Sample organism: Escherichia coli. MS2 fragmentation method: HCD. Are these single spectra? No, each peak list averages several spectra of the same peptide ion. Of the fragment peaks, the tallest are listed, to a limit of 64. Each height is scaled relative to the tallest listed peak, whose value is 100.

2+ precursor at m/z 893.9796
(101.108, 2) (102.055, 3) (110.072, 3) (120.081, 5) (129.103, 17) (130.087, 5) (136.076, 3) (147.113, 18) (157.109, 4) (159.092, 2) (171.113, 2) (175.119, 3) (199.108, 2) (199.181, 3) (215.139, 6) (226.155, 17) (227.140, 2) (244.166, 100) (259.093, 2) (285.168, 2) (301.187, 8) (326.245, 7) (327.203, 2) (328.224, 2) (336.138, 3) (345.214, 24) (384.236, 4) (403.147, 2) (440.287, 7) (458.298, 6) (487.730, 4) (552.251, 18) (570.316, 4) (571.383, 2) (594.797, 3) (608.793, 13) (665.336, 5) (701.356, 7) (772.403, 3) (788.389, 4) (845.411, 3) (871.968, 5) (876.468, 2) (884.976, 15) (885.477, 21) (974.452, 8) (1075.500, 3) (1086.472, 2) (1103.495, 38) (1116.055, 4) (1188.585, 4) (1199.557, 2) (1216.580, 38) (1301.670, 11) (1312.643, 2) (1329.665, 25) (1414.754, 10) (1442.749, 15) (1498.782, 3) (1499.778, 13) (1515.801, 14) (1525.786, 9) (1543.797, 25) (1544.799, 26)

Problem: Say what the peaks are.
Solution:
244.166: y2
1103.495: b9
1216.580: b10
1544.799: b13 isotope
1543.797: b13
1329.665: b11
345.214: y3
885.477: precursor-NH3^2
147.113: y1
552.251: b9^2
129.103: y1-H2O
226.155: y2-H2O
884.976: precursor-H2O^2
1442.749: b12
1515.801: a13
608.793: b10^2
1301.670: a11
1414.754: a12
1525.786: b13-H2O
974.452: b8
440.287: y4-H2O
701.356: b5
215.139: internal-LT
458.298: y4
130.087: y1-NH3
665.336: b11^2
384.236: b3
1188.585: a10
570.316: b4
487.730: b8^2
788.389: b6
102.055: imm(E)
772.403: b13^2
1075.500: a9
845.411: b7
1086.472: b9-NH3
1199.557: b10-NH3
571.383: y5
259.093: internal-EE
327.203: y3-H2O
171.113: internal-TP-CO
227.140: y2-NH3
403.147: internal-SGEE
328.224: internal-ILT
1312.643: b11-NH3
199.108: internal-TP
285.168: b2
159.092: imm(W)
101.108: imm(K)

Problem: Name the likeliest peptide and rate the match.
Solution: RQVWMSGEELILTPK
Match confidence: 99%

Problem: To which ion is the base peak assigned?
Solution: The ion y2 accounts for m/z 244.166: the last 2 residues (PK), charge 1+.

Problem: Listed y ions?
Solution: y1, y2, y3, y4 and y5.

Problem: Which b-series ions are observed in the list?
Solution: b2, b3, b4, b5, b6, b7, b8, b9, b10, b11, b12 and b13.